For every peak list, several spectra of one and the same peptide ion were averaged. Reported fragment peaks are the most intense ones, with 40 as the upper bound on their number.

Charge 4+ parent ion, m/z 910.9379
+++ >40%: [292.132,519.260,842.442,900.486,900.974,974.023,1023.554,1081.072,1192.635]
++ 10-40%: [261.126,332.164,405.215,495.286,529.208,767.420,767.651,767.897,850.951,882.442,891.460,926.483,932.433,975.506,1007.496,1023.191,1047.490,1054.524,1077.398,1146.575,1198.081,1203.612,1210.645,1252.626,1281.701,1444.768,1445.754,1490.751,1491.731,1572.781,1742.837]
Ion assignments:
767.42: y6
1281.70: y11
1444.77: y12
850.95: y14²⁺
900.49: y15²⁺
974.02: y16²⁺
1023.55: y17²⁺
1081.07: y18²⁺
1146.58: y19²⁺
1203.61: y20²⁺
292.13: b2
405.22: b3
519.26: b4
932.43: b8
842.44: y14-NH3²⁺
529.21: PQGMD internal
900.97: y15²⁺ isotope
1445.75: y12 isotope
Best match: YQLNPQGMDTSNMDVFVQQYADTVKYLSEKK (near certain, 99%)
Formula: C160H246N40O53S2 | Theoretical neutral mass: 3639.7225 Da | Explained intensity: 56% | Cleavages seen: 14 of 30 | Order taken from the database: Y1-Q2, P5-M8, D9-S11, A21-K25, Y26-K31

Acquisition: Sample: Escherichia coli. Tandem mass spectra were obtained by HCD.